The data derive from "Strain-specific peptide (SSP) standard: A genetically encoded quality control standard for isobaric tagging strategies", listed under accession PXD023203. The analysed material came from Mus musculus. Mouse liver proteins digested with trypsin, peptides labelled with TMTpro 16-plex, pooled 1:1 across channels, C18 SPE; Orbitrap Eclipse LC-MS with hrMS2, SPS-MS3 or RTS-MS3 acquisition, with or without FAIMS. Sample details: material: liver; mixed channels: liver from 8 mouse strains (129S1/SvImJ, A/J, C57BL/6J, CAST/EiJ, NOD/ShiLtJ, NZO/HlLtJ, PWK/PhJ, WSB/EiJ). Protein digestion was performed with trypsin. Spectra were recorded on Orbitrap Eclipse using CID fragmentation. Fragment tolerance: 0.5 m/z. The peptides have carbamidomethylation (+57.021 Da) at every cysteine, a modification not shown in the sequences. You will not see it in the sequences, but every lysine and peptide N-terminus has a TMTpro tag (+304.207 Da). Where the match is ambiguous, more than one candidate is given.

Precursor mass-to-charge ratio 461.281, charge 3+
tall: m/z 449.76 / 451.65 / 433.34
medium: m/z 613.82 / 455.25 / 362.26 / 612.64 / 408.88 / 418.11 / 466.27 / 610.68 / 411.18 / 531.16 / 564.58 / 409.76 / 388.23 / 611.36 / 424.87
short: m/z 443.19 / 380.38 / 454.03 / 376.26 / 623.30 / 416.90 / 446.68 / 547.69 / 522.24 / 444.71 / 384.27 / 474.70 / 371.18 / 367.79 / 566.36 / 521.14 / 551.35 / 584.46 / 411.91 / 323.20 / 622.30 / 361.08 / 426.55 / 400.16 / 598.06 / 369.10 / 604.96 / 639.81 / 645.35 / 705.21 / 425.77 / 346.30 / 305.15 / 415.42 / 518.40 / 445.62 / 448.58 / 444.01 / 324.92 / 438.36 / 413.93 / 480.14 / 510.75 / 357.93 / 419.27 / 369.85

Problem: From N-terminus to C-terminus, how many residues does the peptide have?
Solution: It has 7 residues.

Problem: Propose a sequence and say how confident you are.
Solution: LLNNGDK
Estimated confidence: secure, 99%
Alternative assignments: none

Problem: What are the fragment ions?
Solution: 380.38 [b(4)++]; 408.88 [b(5)++]; 418.11 [b(1)+]; 419.27 [b(1)+ isotope]; 433.34 [y(1)-H2O+]; 455.25 [precursor-H2O+++]; 466.27 [b(6)++]; 531.16 [b(2)+]; 566.36 [y(2)+]; 623.30 [y(3)+]; 645.35 [b(3)+]